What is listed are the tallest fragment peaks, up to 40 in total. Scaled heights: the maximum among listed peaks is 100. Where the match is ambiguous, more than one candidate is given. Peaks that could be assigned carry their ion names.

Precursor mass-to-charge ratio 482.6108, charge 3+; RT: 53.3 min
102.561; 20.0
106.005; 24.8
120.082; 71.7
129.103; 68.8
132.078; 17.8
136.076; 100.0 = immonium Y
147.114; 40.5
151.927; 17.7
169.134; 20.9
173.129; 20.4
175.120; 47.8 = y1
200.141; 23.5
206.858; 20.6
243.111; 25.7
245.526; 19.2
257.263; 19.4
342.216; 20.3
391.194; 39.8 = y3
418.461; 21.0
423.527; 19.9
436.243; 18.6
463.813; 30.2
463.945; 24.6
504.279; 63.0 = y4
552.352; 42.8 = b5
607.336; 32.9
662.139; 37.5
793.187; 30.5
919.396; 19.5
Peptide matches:
#1 KNPLVYNLLTDR, 0.90
Elemental formula: C65H108N18O19 | Explained intensity: 31% | Backbone bonds with an ion: 4 of 11 | Measured neutral mass: 1444.811 Da | Residues whose order the peaks leave open: K1-V5, Y6-L8, T10-D11

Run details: Sample source (organism): Saccharomyces cerevisiae. The peptides come from proteins digested with trypsin. MS2 fragmentation method: HCD.